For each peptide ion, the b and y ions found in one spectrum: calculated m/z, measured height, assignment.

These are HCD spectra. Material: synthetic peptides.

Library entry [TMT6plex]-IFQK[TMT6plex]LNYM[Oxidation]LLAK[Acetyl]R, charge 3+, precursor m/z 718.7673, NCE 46
175.119 100 y1
343.254 89 b1
345.224 18 y2
416.262 20 y3
488.323 63 b4++
490.323 43 b2
529.346 22 y4
544.865 32 b5++
601.887 91 b6++
618.381 42 b3
642.430 26 y5
683.418 51 b7++

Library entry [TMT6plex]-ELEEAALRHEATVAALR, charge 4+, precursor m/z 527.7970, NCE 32
175.119 12 y1
215.642 3 y4++
265.176 4 y5++
288.203 8 y2
315.700 2 y6++
426.905 7 b9+++
430.277 100 y4
436.590 2 y12+++
460.269 7 y13+++
469.919 40 b10+++
472.297 30 b2
484.270 7 y9++
493.598 59 b11+++
503.283 3 y14+++
529.346 40 y5
560.304 5 b13+++
562.320 9 y10++
571.324 16 b8++
583.992 4 y16+++
601.339 36 b3
618.862 22 y11++
630.393 35 y6
639.854 35 b9++
654.381 46 y12++
689.899 36 y13++
701.430 11 y7
704.375 18 b10++
730.382 29 b4
739.894 20 b11++
754.421 15 y14++
790.418 21 b12++
801.419 8 b5
818.942 1 y15++
830.473 2 y8
839.952 3 b13++
872.456 2 b6
967.532 1 y9

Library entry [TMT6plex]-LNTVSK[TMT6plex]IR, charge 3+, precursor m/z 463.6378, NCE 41
175.119 100 y1
288.203 9 y2
343.254 31 b1
366.750 3 y4++
416.284 5 y5++
457.297 38 b2
466.808 5 y6++
523.830 14 y7++
551.355 17 b6++
558.345 44 b3
607.897 11 b7++
657.413 10 b4
732.493 10 y4
744.445 5 b5
831.561 6 y5
932.609 5 y6
1046.652 9 y7

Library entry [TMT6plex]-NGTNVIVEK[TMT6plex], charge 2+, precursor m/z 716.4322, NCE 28
344.213 44 b1
376.276 98 y1
401.235 19 b2
502.282 19 b3
505.318 75 y2
604.387 73 y3
616.325 44 b4
715.394 100 b5
816.539 25 y5
828.478 64 b6
927.546 35 b7
930.582 27 y6
1056.589 54 b8
1088.651 32 y8